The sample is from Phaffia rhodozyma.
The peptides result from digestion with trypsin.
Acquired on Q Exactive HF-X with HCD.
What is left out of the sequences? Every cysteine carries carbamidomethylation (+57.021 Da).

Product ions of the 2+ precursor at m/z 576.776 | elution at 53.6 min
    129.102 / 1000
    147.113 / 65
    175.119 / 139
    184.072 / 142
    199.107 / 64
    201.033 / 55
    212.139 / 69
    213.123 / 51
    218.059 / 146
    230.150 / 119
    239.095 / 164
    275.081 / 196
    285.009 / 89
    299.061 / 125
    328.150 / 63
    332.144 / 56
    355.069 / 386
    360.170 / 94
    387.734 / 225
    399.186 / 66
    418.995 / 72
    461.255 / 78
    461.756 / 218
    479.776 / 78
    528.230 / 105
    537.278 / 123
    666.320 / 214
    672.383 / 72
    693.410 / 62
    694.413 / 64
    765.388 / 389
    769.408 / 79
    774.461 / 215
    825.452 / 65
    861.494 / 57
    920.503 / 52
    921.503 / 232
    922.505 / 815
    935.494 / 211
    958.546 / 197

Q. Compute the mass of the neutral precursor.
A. In daltons, 1151.537, from (m/z − 1.00728) × 2.

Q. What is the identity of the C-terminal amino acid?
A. It is arginine (R).

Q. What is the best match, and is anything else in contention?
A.
1. GCGIVEFTNR (0.99)

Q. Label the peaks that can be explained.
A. 175.12: y1 +R; 537.28: y4 +FTN; 666.32: y5 +E; 765.39: y6 +V; 935.49: y8 +GI; 218.06: b2 +GC; 275.08: b3 +G